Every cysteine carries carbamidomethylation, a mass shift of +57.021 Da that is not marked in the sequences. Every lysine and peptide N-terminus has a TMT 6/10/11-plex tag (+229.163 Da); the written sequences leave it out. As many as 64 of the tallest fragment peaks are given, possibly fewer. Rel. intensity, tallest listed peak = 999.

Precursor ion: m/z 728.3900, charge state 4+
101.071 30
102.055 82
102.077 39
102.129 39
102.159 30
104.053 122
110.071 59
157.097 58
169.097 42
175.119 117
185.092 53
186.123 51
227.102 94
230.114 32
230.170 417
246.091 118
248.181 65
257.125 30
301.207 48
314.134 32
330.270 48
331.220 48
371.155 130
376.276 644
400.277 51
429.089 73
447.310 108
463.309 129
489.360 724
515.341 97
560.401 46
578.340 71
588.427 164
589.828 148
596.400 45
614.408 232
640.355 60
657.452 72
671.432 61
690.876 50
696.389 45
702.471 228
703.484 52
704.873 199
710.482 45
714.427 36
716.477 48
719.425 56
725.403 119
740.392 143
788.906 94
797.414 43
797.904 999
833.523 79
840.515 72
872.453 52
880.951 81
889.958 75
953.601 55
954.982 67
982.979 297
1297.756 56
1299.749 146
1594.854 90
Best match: EKPSYDTEADPSEGLMNVLK [very strong, 99%]
Precursor error: +0.3 ppm
Matched intensity: 63%
Bonds covered: 11 of 19
Taxon: Rattus norvegicus
Measured neutral mass: 2909.531 Da
Peak labels: y(1)+ at 376.276; y(2)+ at 489.360; y(3)+ at 588.427; y(4)+ at 702.471; b(2)+ at 716.477; b(6)++ at 589.828; b(7)++ at 640.355; b(8)++ at 704.873; b(9)++ at 740.392; b(10)++ at 797.904; b(14)++ at 982.979; b(10)-H2O++ at 788.906; b(12)-H2O++ at 880.951; a(1)+ at 331.220; internal PS-CO at 157.097; internal PS at 185.092; internal MN at 246.091; internal PSE at 314.134; internal ADPS at 371.155; immonium E at 102.055; immonium M at 104.053; intact tag at 230.170

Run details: The sample under study is from Rattus norvegicus. The sample: strain: INS-1E; material: cell lysate; medium: Krebs-Ringer bicarbonate HEPES buffer; multiplexed conditions: high glucose 16.7 mM and low glucose 2.5 mM at 5, 30 and 60 min. Proteolysis: trypsin. The mass spectrometer used for acquisition was LTQ Orbitrap Elite.